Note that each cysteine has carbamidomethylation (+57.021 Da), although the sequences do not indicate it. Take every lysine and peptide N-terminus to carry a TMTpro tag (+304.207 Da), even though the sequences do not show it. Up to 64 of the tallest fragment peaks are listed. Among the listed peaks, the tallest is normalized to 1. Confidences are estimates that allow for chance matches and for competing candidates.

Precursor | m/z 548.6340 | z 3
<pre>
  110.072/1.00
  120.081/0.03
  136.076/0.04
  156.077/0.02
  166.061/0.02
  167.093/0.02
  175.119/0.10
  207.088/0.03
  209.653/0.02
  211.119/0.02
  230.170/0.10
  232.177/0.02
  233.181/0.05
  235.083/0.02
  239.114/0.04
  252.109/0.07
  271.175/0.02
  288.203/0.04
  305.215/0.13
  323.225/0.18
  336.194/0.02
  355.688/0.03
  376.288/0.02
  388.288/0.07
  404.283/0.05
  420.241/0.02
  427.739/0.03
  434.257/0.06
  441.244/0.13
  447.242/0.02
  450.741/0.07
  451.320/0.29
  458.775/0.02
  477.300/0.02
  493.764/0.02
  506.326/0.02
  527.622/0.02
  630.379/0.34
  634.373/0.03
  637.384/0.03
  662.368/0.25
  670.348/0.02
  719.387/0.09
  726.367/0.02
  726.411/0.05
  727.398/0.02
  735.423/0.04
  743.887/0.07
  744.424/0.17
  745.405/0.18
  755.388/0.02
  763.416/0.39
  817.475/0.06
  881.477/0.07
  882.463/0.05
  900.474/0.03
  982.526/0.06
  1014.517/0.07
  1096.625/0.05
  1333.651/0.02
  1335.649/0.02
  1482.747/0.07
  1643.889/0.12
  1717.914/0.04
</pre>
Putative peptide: no reliable match

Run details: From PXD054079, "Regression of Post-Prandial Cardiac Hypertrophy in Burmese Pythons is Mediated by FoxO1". The sample under study is from Python bivittatus. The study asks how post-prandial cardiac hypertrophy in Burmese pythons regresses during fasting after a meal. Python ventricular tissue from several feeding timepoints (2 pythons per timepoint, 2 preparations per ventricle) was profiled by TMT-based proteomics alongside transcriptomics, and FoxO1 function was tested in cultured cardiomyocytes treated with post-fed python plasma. Sample conditions: material: heart ventricle tissue; mixed: pooled feeding timepoints (TMT multiplex). Proteolysis was carried out with trypsin. Spectra were acquired on Q Exactive HF-X. Fragments with a clear isotope pattern were recalculated as singly charged ions.